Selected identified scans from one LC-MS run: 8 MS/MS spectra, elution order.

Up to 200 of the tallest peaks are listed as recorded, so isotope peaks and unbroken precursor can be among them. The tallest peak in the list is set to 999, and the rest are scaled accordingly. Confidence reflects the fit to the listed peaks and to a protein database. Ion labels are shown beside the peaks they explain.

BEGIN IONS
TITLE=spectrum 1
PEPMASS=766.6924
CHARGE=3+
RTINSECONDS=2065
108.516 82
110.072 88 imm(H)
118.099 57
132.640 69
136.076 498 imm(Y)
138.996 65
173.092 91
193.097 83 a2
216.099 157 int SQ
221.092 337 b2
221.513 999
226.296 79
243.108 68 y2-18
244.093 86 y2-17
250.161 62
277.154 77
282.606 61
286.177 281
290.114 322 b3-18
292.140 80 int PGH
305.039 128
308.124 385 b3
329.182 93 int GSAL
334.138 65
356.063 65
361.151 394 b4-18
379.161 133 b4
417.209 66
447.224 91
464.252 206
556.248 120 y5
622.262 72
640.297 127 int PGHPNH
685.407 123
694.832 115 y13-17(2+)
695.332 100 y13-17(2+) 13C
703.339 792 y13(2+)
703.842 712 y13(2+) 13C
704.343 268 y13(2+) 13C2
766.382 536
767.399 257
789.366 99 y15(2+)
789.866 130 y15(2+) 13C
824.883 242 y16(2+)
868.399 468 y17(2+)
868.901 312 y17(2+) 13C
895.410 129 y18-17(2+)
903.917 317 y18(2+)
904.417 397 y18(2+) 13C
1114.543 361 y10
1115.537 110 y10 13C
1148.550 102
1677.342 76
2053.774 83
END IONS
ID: YGSALASAGDPGHPNHPLHASQN
Estimated confidence: fairly confident, 90%
Alternatives: none
Molecular formula: C98H144N32O33
Calculated mass: 2297.0574 Da
Explained intensity: 66%
Protein match: E3 ubiquitin-protein ligase UBR5 (UBR5, O95071)
Measured neutral mass: 2297.055 Da
Residues whose order the peaks leave open: Y1-G2, G9-D10, P11-H13, P14-L18, H19-N23

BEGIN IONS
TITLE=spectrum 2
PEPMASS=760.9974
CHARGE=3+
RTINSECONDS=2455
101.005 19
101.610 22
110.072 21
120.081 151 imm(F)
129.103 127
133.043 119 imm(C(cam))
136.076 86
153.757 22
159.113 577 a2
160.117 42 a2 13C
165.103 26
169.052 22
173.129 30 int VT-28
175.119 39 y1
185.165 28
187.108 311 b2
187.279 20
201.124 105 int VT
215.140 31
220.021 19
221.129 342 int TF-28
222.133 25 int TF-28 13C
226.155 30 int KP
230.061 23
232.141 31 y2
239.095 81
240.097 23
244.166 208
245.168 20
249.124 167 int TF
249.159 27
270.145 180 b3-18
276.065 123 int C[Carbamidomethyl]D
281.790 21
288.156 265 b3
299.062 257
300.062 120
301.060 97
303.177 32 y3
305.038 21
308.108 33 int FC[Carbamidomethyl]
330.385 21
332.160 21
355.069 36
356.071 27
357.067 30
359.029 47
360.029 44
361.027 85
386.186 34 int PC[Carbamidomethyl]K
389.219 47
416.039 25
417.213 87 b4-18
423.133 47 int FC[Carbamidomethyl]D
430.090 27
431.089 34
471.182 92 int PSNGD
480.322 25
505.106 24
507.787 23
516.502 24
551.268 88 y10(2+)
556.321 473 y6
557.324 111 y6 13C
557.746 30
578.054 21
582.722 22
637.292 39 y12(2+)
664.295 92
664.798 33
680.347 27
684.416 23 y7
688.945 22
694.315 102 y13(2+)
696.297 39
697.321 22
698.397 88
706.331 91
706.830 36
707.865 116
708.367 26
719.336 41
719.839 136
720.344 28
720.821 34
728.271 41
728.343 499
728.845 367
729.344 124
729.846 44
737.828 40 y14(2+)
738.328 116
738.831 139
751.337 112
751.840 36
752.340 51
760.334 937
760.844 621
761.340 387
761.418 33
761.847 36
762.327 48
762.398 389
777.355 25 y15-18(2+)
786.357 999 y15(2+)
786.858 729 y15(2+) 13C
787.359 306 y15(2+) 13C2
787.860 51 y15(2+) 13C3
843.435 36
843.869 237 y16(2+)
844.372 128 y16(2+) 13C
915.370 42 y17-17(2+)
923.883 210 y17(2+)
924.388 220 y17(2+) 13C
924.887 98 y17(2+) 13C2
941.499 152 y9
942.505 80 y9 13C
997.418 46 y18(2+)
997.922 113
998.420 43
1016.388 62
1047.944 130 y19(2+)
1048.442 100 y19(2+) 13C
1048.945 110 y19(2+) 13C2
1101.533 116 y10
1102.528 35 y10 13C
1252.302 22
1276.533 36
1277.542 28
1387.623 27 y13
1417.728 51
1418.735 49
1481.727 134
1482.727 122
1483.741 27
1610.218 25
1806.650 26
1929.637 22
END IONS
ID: SVTFC[Carbamidomethyl]DPSNGDC[Carbamidomethyl]PC[Carbamidomethyl]KPGVAGR
Estimated confidence: confident, 99%
Alternatives: none
Molecular formula: C92H145N29O33S3
Calculated mass: 2279.9722 Da
Explained intensity: 50%
Protein match: Netrin-4 (NTN4, Q9HB63)
Measured neutral mass: 2279.970 Da
Residues whose order the peaks leave open: S1-V2, G10-D11, P13-C14, P16-V18

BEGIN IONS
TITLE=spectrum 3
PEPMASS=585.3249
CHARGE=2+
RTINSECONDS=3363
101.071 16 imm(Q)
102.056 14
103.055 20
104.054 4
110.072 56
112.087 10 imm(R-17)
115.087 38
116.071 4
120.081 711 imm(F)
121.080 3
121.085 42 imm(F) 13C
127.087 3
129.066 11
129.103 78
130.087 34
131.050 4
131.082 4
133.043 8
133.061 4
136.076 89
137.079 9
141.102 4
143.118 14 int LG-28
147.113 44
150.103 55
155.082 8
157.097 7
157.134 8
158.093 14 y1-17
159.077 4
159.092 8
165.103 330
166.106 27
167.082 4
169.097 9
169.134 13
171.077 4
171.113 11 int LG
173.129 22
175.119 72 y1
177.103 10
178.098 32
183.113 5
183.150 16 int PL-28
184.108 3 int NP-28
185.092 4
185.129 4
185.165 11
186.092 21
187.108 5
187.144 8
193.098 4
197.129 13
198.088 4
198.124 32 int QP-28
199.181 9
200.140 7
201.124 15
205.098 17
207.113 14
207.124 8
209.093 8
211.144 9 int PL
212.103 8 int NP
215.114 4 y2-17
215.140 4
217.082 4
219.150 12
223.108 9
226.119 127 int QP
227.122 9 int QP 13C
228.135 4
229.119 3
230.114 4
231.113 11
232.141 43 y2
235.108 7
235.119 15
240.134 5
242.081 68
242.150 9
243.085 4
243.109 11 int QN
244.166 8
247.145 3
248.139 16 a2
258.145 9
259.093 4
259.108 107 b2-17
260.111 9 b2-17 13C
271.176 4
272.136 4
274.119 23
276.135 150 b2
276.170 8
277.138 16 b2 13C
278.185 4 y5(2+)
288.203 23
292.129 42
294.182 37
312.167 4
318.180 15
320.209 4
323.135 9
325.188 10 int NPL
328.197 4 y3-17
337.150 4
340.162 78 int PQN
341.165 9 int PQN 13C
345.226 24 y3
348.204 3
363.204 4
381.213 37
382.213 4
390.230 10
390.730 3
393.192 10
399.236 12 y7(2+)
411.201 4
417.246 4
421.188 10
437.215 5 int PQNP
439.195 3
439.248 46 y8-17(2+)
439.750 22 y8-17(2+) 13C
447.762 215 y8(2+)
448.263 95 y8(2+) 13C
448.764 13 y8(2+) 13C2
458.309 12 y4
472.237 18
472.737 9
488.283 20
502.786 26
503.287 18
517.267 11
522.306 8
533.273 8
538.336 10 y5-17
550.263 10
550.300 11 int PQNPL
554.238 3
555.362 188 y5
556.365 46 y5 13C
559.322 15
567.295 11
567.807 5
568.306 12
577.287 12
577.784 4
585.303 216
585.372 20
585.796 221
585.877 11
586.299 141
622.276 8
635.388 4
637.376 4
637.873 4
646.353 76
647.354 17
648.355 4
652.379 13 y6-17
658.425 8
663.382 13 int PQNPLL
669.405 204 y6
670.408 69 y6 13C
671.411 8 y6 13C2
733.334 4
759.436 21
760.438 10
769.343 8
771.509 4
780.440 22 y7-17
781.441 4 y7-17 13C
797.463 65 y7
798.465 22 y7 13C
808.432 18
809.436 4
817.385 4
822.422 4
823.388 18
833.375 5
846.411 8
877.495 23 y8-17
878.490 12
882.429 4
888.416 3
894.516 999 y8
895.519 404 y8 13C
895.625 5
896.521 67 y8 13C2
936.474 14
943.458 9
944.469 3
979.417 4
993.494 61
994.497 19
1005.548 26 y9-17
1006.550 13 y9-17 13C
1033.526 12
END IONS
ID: FQPQNPLLGR
Estimated confidence: confident, 99%
Alternatives: none
Molecular formula: C53H84N16O14
Calculated mass: 1168.6353 Da
Explained intensity: 60%
Protein match: Metastasis-associated protein MTA3 (MTA3, Q9BTC8)
Measured neutral mass: 1168.635 Da
Residues whose order the peaks leave open: F1-Q2

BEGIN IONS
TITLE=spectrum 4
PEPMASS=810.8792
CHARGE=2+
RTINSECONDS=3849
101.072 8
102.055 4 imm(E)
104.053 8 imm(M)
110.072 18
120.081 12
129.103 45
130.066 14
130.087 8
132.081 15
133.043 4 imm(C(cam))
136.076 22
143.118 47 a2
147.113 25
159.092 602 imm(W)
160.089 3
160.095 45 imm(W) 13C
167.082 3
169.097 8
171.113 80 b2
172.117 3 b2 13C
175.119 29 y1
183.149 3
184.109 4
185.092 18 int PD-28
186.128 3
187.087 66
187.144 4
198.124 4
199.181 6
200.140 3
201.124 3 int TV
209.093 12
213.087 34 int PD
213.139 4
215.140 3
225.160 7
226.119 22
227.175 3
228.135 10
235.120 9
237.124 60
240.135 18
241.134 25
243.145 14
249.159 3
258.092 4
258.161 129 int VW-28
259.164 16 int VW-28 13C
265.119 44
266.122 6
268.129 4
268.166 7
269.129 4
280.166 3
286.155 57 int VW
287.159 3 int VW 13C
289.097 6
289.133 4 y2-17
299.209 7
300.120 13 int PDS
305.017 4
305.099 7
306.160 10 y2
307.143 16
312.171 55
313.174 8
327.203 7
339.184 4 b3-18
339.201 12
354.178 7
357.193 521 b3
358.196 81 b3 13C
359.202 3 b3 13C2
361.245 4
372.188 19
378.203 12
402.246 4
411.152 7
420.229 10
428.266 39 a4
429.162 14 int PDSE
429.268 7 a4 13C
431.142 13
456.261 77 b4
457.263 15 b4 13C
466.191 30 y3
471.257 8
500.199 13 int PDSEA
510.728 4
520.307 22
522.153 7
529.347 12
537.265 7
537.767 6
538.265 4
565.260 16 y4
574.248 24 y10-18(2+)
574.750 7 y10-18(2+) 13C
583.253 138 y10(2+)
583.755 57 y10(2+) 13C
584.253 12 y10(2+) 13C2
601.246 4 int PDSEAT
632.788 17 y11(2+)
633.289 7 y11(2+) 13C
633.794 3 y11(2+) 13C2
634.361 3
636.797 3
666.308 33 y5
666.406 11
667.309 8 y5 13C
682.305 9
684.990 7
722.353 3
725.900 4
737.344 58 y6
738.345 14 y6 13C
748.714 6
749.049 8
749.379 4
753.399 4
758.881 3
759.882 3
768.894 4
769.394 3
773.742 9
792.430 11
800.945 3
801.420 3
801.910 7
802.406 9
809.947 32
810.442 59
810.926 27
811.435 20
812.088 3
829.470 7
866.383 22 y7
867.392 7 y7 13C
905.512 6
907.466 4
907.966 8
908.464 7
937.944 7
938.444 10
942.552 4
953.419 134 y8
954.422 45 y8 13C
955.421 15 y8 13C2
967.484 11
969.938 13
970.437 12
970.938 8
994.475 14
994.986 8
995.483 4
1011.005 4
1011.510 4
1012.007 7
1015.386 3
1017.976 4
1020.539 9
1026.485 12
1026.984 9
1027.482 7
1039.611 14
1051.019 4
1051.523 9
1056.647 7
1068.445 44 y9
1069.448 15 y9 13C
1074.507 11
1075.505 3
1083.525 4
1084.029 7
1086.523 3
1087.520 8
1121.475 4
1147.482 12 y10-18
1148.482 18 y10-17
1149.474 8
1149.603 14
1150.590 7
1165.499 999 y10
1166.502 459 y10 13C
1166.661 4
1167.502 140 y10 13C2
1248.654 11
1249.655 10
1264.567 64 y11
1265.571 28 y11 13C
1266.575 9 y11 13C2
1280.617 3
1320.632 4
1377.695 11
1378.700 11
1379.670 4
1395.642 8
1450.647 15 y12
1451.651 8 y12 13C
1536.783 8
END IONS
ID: AVWVPDSEATVC[Carbamidomethyl]MR
Estimated confidence: confident, 99%
Alternatives: none
Molecular formula: C69H109N19O22S2
Calculated mass: 1619.7436 Da
Explained intensity: 75%
Protein match: Pleckstrin homology domain-containing family F member 2 (PLEKHF2, Q9H8W4)
Measured neutral mass: 1619.744 Da
Residues whose order the peaks leave open: A1-V2

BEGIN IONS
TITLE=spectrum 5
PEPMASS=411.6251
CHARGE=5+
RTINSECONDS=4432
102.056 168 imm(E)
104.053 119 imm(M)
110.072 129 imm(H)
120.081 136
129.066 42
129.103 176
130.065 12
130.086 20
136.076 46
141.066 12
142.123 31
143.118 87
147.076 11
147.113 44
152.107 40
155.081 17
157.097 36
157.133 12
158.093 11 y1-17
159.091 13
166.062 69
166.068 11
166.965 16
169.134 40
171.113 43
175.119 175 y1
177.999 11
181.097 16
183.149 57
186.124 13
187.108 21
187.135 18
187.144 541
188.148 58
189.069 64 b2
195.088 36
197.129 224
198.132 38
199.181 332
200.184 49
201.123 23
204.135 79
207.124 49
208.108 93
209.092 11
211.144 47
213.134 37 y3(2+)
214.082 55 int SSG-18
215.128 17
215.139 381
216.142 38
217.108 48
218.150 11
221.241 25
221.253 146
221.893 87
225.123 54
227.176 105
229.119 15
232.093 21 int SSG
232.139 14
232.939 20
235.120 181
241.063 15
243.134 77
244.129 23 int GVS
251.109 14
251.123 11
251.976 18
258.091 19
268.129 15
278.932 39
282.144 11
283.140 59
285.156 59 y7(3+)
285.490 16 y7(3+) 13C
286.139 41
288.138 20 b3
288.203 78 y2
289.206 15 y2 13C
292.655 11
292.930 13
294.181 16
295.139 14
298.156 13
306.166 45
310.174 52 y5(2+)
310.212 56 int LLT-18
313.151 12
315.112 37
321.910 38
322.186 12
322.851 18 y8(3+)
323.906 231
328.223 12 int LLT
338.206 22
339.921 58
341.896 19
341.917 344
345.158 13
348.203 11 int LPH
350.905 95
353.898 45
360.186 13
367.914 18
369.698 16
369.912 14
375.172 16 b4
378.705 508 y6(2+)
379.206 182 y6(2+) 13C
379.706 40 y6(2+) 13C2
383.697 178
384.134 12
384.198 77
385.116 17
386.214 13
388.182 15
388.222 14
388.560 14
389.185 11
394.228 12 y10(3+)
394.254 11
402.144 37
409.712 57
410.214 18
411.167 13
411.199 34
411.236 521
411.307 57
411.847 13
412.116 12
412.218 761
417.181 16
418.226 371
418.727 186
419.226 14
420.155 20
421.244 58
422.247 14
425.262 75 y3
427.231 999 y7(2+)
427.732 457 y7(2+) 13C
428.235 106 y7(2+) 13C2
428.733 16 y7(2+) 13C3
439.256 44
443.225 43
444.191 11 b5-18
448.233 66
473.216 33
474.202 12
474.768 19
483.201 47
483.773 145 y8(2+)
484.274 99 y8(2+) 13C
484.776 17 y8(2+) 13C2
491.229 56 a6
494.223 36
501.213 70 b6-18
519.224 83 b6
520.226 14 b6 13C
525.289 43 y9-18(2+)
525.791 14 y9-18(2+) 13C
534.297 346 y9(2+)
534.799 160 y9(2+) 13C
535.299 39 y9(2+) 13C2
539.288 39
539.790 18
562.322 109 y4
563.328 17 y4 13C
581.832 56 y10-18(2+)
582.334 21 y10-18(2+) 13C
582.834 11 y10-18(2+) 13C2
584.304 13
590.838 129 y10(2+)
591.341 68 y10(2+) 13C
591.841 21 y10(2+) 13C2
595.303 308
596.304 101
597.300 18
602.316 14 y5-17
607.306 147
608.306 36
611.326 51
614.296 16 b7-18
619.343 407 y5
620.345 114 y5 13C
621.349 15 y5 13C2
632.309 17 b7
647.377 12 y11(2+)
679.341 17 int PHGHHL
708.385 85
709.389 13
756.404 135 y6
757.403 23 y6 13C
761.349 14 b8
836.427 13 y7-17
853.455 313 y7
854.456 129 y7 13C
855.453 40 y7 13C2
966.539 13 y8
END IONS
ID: MGVSSGLELLTLPHGHHLR
Estimated confidence: confident, 99%
Alternatives: none
Molecular formula: C90H148N28O25S
Calculated mass: 2053.0891 Da
Explained intensity: 42%
Protein match: SH2 domain-containing protein 3A (SH2D3A, Q9BRG2)
Measured neutral mass: 2053.089 Da
Residues whose order the peaks leave open: M1-G2, S5-G6

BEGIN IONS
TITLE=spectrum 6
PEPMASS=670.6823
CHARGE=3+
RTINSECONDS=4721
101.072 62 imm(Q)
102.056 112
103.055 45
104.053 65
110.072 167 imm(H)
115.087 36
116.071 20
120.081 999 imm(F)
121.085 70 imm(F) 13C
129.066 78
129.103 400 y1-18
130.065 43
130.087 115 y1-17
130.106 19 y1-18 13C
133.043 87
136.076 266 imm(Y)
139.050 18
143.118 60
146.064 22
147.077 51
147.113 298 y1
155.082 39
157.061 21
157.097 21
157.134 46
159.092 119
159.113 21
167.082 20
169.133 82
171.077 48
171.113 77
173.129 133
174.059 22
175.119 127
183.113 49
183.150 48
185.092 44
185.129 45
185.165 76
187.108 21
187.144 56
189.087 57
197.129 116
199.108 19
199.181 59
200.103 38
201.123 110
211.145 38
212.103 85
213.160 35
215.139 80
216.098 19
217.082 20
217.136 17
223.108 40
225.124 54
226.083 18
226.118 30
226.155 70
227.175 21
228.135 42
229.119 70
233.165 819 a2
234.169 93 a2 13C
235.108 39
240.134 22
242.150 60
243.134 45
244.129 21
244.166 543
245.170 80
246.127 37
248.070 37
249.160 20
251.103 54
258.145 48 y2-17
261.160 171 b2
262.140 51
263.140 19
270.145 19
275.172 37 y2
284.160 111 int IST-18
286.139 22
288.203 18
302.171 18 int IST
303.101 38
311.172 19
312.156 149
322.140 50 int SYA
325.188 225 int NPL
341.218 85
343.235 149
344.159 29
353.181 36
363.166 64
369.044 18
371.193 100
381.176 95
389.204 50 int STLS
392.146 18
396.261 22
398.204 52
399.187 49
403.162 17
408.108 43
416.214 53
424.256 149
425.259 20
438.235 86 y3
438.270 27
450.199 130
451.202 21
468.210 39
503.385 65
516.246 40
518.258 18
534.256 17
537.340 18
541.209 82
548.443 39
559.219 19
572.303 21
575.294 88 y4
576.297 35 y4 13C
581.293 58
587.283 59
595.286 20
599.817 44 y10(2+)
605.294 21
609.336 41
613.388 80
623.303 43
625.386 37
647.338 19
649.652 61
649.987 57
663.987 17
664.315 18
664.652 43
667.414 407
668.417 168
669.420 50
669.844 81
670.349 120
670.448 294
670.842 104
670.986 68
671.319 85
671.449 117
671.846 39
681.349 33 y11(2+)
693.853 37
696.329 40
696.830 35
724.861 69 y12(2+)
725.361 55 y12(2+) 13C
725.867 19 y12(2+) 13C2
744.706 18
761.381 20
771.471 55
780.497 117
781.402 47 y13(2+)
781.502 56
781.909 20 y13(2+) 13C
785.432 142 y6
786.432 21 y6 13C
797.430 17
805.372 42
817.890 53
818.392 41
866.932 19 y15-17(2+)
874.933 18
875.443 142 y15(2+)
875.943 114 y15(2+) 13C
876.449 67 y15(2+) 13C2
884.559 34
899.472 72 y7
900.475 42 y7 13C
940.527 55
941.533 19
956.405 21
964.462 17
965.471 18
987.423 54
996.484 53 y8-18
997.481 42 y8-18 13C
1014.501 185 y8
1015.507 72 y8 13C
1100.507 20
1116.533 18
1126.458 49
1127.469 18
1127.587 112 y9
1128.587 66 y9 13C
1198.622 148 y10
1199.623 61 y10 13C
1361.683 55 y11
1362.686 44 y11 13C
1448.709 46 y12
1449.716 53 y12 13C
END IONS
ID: FISTLSYAIDNPLHYQK
Estimated confidence: confident, 99%
Alternatives: none
Molecular formula: C94H140N22O27
Calculated mass: 2009.0258 Da
Explained intensity: 41%
Protein match: CCR4-NOT transcription complex subunit 1 (CNOT1, A5YKK6)
Measured neutral mass: 2009.025 Da
Residues whose order the peaks leave open: F1-I2, S3-T4, P12-L13

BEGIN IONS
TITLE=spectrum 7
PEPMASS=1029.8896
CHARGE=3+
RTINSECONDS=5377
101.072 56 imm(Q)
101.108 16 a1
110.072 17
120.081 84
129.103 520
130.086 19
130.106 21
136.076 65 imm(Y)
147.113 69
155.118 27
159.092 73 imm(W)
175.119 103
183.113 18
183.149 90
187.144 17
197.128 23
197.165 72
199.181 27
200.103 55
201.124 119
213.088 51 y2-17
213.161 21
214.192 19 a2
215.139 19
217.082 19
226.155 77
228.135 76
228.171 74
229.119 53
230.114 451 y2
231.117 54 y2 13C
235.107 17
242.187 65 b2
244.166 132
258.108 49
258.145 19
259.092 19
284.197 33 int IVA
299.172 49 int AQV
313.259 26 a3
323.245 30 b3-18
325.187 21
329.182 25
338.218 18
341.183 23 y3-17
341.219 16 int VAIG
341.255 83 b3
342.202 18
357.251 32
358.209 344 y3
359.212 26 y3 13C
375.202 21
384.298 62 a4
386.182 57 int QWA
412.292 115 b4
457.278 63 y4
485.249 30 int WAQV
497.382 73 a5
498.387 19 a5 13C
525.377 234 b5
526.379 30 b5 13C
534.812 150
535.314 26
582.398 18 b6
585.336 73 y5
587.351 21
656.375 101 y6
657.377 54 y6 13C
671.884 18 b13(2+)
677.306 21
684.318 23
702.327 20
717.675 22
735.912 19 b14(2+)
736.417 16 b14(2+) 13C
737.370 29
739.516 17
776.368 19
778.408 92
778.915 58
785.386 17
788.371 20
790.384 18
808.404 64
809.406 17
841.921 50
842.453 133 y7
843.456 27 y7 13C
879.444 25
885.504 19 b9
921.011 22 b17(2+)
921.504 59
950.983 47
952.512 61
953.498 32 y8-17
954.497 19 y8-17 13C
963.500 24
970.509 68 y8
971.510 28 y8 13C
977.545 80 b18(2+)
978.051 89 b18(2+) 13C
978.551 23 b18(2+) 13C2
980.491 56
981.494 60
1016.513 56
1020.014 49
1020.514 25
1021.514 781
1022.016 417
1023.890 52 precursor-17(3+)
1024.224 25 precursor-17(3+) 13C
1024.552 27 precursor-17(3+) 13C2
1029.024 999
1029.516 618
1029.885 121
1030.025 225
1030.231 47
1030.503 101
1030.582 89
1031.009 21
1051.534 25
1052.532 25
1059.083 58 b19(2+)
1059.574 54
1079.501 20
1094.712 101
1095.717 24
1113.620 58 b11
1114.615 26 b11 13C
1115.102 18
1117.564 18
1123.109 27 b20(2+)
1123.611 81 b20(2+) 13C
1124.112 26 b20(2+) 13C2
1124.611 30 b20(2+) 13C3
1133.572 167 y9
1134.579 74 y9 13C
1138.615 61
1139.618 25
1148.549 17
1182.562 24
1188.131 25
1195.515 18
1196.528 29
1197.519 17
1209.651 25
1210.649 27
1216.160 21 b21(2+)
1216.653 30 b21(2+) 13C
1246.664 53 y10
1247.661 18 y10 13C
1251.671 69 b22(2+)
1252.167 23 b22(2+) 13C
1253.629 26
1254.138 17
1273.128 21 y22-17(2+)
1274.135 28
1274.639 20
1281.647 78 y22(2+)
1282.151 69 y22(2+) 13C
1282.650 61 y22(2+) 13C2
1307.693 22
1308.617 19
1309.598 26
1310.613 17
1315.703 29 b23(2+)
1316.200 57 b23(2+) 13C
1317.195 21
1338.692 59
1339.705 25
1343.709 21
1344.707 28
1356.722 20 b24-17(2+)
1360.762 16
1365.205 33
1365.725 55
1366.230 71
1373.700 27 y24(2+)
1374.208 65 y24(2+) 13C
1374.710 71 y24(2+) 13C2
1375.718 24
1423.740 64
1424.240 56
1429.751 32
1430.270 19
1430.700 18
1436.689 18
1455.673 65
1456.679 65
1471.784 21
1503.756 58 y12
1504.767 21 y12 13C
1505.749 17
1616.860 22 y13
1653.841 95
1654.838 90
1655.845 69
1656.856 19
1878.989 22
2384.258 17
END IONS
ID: KIVAIGTSDLDKTQLEQLYQWAQVKPN selected as M+1
Estimated confidence: fairly confident, 90%
Alternatives: none
Molecular formula: C139H224N36O43
Calculated mass: 3085.6448 Da
Explained intensity: 35%
Protein match: Glutamate--cysteine ligase regulatory subunit (GCLM, P48507)
Measured neutral mass: 3086.647 Da (M+1 peak)
Residues whose order the peaks leave open: K1-I2, T7-D9, L10-D11, K12-T13, E16-Q17, P26-N27

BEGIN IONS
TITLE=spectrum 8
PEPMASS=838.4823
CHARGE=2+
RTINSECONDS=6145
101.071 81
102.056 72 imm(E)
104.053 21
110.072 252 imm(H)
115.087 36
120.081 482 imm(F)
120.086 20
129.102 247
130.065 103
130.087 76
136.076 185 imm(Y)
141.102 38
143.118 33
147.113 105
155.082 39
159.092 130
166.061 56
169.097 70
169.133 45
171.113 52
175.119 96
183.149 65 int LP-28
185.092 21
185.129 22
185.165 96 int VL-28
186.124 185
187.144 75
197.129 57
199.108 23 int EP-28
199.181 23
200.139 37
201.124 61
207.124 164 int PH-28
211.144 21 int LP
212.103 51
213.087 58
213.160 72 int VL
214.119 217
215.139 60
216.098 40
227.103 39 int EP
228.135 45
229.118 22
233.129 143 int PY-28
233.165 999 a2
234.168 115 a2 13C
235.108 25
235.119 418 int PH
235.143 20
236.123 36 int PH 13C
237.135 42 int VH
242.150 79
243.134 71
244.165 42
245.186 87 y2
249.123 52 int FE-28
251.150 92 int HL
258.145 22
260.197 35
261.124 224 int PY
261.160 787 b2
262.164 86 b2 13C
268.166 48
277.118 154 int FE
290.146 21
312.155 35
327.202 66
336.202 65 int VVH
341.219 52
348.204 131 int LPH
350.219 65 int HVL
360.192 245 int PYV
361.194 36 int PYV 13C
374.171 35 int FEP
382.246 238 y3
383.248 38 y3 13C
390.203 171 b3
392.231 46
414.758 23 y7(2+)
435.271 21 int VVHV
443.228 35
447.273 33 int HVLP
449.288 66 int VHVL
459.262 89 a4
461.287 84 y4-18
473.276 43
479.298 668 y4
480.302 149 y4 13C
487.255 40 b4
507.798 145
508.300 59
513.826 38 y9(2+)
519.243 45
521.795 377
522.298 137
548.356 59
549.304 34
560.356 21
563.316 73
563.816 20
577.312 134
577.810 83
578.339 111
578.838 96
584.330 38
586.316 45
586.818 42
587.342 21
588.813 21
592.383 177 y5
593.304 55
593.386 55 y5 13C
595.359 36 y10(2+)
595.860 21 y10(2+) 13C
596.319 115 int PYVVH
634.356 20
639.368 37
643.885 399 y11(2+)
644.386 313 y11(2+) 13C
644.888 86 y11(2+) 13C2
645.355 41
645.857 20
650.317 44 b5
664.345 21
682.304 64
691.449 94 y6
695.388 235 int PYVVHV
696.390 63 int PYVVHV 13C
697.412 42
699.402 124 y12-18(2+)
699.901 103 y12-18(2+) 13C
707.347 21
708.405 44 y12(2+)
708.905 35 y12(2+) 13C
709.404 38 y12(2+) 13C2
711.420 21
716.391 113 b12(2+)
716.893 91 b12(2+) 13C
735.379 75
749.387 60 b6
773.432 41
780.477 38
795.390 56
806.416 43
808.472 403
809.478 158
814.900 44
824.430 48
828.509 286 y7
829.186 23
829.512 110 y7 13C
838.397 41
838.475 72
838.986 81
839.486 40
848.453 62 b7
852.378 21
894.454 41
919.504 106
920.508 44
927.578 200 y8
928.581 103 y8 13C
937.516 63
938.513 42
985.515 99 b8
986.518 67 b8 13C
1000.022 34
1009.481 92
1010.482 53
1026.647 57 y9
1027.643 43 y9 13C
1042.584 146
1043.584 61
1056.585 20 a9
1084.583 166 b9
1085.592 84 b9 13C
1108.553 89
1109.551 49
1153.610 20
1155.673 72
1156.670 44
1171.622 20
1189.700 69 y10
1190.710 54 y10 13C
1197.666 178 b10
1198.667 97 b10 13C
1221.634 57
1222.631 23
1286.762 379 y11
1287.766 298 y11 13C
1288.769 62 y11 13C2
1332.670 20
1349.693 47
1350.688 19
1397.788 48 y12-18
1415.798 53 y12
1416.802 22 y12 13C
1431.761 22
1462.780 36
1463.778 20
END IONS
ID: LFEPYVVHVLPHLL
Estimated confidence: confident, 99%
Alternatives: none
Molecular formula: C84H126N18O18
Calculated mass: 1674.9497 Da
Explained intensity: 62%
Protein match: Stalled ribosome sensor GCN1 (GCN1, Q92616)
Measured neutral mass: 1674.950 Da
Residues whose order the peaks leave open: L1-F2
Probable co-eluting peptide: NVIQLVDVLYNEEK, 2+, precursor 838.45. Ions: 147.113 -> y1 | 214.119 -> b2 | 327.202 -> b3 | 519.243 -> y4 | 682.304 -> y5 | 795.390 -> y6 | 894.454 -> y7 | 1009.481 -> y8 | 1108.553 -> y9 | 1221.634 -> y10 | 1349.693 -> y11 | 1462.780 -> y12

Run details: The sample was obtained from Homo sapiens. The sample: material: bladder tissue; method: LC-MS/MS, Q Exactive HF. The spectra were recorded with HCD fragmentation.